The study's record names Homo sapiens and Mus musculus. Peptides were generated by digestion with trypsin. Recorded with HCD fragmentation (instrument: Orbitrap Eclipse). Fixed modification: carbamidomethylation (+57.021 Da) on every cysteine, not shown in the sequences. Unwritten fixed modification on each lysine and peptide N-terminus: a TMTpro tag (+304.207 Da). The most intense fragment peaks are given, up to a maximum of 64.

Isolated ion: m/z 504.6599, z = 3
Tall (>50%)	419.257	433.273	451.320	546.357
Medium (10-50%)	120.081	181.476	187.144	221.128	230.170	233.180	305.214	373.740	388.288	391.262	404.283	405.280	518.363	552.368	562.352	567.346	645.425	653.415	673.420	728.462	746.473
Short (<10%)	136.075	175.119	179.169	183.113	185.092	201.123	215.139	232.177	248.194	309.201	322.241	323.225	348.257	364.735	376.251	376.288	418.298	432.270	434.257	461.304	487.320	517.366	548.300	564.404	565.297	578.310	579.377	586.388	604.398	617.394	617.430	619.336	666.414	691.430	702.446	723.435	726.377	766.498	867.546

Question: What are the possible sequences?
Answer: QLVTITTK
Confidence: 99%

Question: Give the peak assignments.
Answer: 183.113 VT-H2O internal, 187.144 TI-CO internal, 201.123 VT internal, 215.139 TI internal, 305.214 cleaved tag, 405.280 a1, 433.273 b1, 451.320 y1, 518.363 a2, 546.357 b2, 552.368 y2, 617.430 a3, 645.425 b3, 653.415 y3, 728.462 b4-H2O, 746.473 b4, 766.498 y4, 867.546 y5

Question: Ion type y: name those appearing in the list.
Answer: y1, y2, y3, y4 and y5.

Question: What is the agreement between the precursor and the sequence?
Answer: Computed m/z 504.6599, giving -0.1 ppm error.

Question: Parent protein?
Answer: ARF GTPase-activating protein GIT2 (GIT2, Q14161, Homo sapiens), residues 748 to 755; it is shared, with other genes numbering 1.